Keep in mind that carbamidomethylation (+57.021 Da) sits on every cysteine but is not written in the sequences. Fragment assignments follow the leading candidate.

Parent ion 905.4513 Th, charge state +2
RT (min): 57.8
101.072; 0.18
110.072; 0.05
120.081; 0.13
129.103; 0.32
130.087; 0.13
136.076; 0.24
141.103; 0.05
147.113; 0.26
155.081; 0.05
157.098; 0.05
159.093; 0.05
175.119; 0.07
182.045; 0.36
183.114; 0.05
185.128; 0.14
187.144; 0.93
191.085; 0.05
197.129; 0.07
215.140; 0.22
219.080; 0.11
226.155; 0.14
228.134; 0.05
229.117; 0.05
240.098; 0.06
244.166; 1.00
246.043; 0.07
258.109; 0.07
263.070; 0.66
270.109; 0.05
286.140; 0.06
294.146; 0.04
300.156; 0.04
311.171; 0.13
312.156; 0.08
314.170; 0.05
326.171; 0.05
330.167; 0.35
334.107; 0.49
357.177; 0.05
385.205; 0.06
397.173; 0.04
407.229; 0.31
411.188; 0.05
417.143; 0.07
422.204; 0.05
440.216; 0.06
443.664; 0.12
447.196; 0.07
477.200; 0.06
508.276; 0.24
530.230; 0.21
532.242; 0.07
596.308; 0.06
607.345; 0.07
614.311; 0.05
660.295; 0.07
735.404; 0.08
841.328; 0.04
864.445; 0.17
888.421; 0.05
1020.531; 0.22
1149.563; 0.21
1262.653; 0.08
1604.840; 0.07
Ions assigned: 101.072 -> imm(Q), 129.103 -> y(1)-18, 130.087 -> y(1)-17, 136.076 -> imm(Y), 147.113 -> y(1), 157.098 -> internal GV, 185.128 -> internal AL, 187.144 -> a(2), 191.085 -> internal M(ox)A-28, 197.129 -> b(2)-18, 215.140 -> b(2), 219.080 -> internal M(ox)A, 226.155 -> y(2)-18, 228.134 -> internal QV, 229.117 -> internal ID, 240.098 -> internal EQ-18, 244.166 -> y(2), 258.109 -> internal EQ, 263.070 -> internal DM(ox), 286.140 -> internal EGV, 300.156 -> internal LEG, 312.156 -> b(3)-18, 314.170 -> internal ALE, 330.167 -> b(3), 334.107 -> internal DM(ox)A, 357.177 -> internal VEQ, 407.229 -> y(3), 477.200 -> b(4), 508.276 -> y(4), 530.230 -> b(5)-18, 607.345 -> y(5), 735.404 -> y(6), 864.445 -> y(7), 1020.531 -> y(9), 1262.653 -> y(11)
Sequence: TIDM(ox)ALEGVEQVTYPK 0.99
Modifications: oxidation on M4 | Elemental formula: C79H128N18O28S | Calculated mass: 1808.8866 Da | Mass error: +0.8 ppm | Matched intensity: 76% | Protein match: Pyruvate:ferredoxin (Flavodoxin) oxidoreductase (HMPREF9195_00206, A0AA87NRN2) | Residues: 611-626 | Precursor neutral mass: 1808.888 Da | Residues whose order the peaks leave open: T1-I2, L6-E7, G8-V9

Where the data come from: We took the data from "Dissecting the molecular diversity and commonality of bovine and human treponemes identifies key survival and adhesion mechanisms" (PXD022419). Sample conditions: material: cell pellet. enzyme=trypsin. Acquisition instrument: Q Exactive.